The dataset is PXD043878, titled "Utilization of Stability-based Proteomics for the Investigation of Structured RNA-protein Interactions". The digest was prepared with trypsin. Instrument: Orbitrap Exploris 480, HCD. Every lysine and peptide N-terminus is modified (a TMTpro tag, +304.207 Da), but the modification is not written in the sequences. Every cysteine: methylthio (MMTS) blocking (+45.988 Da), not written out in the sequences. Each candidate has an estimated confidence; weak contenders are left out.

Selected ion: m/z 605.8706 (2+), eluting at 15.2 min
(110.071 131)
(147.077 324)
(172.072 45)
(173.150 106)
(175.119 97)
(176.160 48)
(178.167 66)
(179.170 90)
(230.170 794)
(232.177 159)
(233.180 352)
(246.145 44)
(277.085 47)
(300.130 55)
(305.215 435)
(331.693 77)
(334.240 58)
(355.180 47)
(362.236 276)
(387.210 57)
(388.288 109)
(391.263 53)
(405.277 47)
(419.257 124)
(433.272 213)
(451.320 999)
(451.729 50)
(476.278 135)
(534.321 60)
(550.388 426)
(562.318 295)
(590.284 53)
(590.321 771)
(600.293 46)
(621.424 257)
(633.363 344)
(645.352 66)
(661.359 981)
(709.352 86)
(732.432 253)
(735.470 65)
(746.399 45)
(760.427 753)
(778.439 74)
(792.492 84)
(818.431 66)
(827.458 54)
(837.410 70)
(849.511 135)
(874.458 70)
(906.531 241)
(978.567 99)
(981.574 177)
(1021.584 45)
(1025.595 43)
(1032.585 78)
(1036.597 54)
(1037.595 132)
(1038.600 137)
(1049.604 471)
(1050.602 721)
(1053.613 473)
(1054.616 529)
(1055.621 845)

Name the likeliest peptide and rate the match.
#1 GGGNAVK, very high

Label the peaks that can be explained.
y1 = 451.320, y2 = 550.388, y3 = 621.424, y4 = 735.470, y5 = 792.492, y6 = 849.511, b1 = 362.236, b2 = 419.257, b3 = 476.278, b4 = 590.321, b5 = 661.359, b6 = 760.427, a1 = 334.240, a2 = 391.263, a5 = 633.363, a6 = 732.432, int(GGNA) = 300.130, whole tag = 305.215

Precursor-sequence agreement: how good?
Error in ppm: -5.0 (calculated m/z 605.8736).